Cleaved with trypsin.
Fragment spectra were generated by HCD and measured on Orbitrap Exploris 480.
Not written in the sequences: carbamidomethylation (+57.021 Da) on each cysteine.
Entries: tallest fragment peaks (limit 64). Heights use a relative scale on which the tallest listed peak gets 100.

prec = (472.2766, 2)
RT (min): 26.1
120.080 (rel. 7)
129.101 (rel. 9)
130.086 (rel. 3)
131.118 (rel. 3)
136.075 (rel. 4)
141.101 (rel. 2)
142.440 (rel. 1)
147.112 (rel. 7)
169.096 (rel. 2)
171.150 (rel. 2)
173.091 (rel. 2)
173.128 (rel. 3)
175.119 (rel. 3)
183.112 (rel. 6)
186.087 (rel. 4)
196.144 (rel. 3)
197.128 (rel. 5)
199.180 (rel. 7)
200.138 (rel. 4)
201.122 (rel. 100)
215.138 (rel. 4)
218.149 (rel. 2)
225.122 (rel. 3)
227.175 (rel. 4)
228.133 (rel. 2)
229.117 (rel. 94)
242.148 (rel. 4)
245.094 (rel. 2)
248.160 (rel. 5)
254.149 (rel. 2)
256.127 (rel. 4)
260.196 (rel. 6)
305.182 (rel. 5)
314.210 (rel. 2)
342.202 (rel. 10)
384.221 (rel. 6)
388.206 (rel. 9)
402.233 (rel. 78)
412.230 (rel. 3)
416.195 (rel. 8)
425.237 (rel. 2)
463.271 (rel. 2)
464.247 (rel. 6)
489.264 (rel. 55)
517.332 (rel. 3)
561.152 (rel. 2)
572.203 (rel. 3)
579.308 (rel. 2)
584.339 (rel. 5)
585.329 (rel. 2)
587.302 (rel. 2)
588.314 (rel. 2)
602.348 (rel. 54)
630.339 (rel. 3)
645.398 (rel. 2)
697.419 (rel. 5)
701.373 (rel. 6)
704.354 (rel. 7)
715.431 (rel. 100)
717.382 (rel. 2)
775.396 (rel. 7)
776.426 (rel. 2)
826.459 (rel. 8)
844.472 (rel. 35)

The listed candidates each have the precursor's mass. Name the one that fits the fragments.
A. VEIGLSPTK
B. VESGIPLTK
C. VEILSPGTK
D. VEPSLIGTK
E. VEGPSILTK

Best fit: C

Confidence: near certain
Assigned peaks:
129.101: y1-H2O
130.086: y1-NH3
147.112: y1
199.180: internal IL-CO
201.122: a2
227.175: internal IL
229.117: b2
248.160: y2
256.127: internal PGT
305.182: y3
314.210: a3
342.202: b3
384.221: y4-H2O
402.233: y4
463.271: precursor-H2O++
489.264: y5
584.339: y6-H2O
602.348: y6
697.419: y7-H2O
715.431: y7
826.459: y8-H2O
844.472: y8